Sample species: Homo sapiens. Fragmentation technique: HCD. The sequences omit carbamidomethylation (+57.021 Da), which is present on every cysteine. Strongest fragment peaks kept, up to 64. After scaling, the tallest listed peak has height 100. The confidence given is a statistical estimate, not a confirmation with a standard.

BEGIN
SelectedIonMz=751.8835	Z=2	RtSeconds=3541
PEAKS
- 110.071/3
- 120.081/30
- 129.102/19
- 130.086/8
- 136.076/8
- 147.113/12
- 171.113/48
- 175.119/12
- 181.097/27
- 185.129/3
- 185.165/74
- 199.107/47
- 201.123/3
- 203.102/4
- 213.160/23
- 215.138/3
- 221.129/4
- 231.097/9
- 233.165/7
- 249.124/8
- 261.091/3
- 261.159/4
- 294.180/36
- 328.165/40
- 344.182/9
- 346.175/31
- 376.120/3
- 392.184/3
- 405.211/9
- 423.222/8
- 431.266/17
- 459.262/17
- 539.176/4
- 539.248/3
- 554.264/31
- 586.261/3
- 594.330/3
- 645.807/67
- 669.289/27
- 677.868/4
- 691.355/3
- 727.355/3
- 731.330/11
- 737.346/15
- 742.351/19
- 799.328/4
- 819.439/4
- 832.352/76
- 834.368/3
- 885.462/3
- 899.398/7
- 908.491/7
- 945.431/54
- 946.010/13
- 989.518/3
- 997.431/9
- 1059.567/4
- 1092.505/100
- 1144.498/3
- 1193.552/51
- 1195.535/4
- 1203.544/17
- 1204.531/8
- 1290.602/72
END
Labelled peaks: 147.113 (y1 +K), 294.180 (y2 +F), 423.222 (y3 +E), 554.264 (y4 +M), 669.289 (y5 +D), 832.352 (y6 +Y), 945.431 (y7 +L), 1092.505 (y8 +F), 1193.552 (y9 +T), 1290.602 (y10 +P), 645.807 (y10++), 213.160 (b2 +IV), 129.102 (y1-H2O), 130.086 (y1-NH3), 405.211 (y3-H2O), 185.165 (a2), 171.113 (internal-PT-CO), 181.097 (internal-PT-H2O), 199.107 (internal-PT), 221.129 (internal-TF-CO), 233.165 (internal-FL-CO), 249.124 (internal-TF), 261.091 (internal-ME), 261.159 (internal-FL), 328.165 (internal-PTF-H2O), 346.175 (internal-PTF), 459.262 (internal-PTFL), 539.176 (internal-YDME), 539.248 (internal-FLYD), 737.346 (internal-PTFLYD), 120.081 (imm F), 136.076 (imm Y)
Best match: IVPTFLYDMEFK
Match confidence: near certain, 99%
Mass error: -0.2 ppm
Matched intensity: 83%
Cleavages seen: 10 of 11
From protein: Chromaffin granule amine transporter (SLC18A1, P54219)
Species: Homo sapiens
Observed mass: 1501.752 Da